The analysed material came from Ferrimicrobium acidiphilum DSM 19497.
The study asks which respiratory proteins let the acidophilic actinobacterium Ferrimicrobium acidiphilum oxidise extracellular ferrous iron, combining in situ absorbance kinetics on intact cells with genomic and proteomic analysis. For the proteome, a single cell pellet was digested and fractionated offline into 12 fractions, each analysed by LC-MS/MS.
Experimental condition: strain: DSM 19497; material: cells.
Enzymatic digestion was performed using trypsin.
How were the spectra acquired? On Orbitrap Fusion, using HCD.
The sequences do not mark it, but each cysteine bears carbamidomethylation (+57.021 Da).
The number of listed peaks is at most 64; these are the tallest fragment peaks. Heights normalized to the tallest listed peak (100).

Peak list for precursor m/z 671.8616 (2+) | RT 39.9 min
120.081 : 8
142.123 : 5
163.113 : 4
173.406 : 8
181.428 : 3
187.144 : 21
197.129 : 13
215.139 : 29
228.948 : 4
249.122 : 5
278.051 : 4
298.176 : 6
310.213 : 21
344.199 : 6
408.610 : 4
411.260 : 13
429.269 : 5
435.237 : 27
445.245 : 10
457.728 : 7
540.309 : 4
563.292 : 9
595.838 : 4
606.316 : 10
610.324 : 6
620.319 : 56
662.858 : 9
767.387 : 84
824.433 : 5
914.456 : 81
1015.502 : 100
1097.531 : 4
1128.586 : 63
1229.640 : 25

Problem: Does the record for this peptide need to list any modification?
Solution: No, there is none to report.

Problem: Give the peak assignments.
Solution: 120.081 F immonium, 187.144 a2, 197.129 b2-H2O, 215.139 b2, 249.122 internal TF, 310.213 b3-H2O, 411.260 b4-H2O, 429.269 b4, 435.237 y3, 457.728 y7++, 563.292 y4, 606.316 y10-H2O++, 620.319 y5, 662.858 prec-H2O++, 767.387 y6, 914.456 y7, 1015.502 y8, 1128.586 y9, 1229.640 y10

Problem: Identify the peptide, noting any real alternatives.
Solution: ITLTFFGQPYR
P(correct): 99%